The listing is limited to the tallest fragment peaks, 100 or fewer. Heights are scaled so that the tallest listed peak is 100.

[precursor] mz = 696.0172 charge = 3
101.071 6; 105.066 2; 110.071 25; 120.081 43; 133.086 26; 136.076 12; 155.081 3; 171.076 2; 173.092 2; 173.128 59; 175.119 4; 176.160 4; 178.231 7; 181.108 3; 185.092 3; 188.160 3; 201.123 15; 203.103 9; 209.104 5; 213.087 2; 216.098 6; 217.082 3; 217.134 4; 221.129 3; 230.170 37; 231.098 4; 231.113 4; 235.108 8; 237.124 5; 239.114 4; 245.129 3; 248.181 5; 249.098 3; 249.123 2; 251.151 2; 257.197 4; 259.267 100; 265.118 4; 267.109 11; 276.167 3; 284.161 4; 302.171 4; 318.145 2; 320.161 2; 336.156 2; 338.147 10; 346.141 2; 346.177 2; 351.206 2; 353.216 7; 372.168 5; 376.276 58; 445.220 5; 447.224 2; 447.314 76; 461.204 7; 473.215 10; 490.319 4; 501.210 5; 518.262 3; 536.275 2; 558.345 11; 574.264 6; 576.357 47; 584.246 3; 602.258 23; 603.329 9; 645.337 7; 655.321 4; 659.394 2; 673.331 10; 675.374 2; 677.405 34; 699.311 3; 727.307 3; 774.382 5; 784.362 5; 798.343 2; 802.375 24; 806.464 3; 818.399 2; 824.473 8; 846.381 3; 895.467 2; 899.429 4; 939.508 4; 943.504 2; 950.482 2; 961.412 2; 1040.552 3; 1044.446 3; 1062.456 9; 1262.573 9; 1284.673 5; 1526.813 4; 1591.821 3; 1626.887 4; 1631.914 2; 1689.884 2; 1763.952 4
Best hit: TVTYAHEPFTDFTEAK[TMT6plex]
Conf.: high, 99%
Modifications: a TMT 6/10/11-plex tag on K16 | Matched intensity: 68% | Bonds covered: 13 of 15 | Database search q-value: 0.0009 | From protein: 1-pyrroline-5-carboxylate dehydrogenase (rocA, P39634) | Protein's organism: Bacillus subtilis | Observed mass: 2085.030 Da
Explained peaks: 110.071: immonium H, 120.081: immonium F, 136.076: immonium Y, 173.128: a2, 181.108: int(AH-CO), 201.123: b2, 203.103: int(TE-CO), 209.104: int(AH), 213.087: int(TE-H2O), 217.082: int(TD), 217.134: int(PF-CO), 221.129: int(FT-CO), 230.170: cleaved tag, 231.098: int(TE), 231.113: int(FT-H2O), 235.108: int(YA), 237.124: int(TY-CO), 239.114: int(HE-CO), 245.129: int(PF), 249.098: int(HE-H2O), 249.123: int(FT), 265.118: int(TY), 267.109: int(HE), 284.161: b3-H2O, 302.171: b3, 318.145: int(TYA-H2O), 336.156: int(TYA), 338.147: int(AHE), 346.177: int(PFT), 372.168: int(YAH), 376.276: y1, 447.224: b4-H2O, 447.314: y2, 461.204: int(PFTD), 473.215: int(TYAH), 501.210: int(YAHE), 518.262: b5-H2O, 536.275: b5, 558.345: y3-H2O, 576.357: y3, 645.337: a6, 655.321: b6-H2O, 659.394: y4-H2O, 673.331: b6, 677.405: y4, 774.382: a7, 784.362: b7-H2O, 802.375: b7, 806.464: y5-H2O, 824.473: y5, 899.429: b8, 939.508: y6, 1040.552: y7, 1262.573: b11, 1284.673: y9

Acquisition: The sample was obtained from Bacillus subtilis PY79. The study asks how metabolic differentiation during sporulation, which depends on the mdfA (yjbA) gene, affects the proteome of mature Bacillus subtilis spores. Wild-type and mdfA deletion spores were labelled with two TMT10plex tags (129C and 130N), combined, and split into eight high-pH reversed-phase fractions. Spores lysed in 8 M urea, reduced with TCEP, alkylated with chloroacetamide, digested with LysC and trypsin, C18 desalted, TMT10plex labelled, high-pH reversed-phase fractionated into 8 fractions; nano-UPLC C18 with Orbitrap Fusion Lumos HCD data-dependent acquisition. Experimental condition: strain: PY79; material: mature spores; extract: high pH reversed-phase peptide fraction; fraction: 2. The proteins were cleaved with trypsin.